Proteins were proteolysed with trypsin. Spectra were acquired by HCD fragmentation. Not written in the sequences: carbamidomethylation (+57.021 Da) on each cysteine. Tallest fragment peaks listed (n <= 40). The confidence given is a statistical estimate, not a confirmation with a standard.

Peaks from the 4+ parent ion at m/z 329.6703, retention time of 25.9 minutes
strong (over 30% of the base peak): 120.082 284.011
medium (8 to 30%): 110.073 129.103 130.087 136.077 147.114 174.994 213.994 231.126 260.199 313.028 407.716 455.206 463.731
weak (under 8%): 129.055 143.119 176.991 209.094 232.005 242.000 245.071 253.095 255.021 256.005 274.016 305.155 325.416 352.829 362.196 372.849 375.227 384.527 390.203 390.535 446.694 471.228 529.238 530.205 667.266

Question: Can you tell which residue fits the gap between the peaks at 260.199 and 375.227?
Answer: The two peaks differ by 115.028; this matches aspartate (D), residue mass 115.027.

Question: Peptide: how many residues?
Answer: Residue count: 10.

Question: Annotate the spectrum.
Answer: 147.11: y1, 260.20: y2, 375.23: y3, 463.73: y7^2+, 390.20: y9^3+, 471.23: b7^2+, 352.83: b8^3+, 129.10: y1-18, 130.09: y1-17, 305.16: y5-17^2+, 325.42: parent-17^4+, 253.10: int(HD), 530.21: int(YNHD), 110.07: imm(H), 120.08: imm(F), 136.08: imm(Y)

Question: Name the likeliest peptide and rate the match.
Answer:
- FNKHYNHDLK [confident]

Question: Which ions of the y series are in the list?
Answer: y1, y2, y3, y7 and y9.

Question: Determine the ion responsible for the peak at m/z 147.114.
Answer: Ion: y1. m/z: 147.114. Corresponds to the last residue (K), charge 1+.

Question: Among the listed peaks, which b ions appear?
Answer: b7 and b8.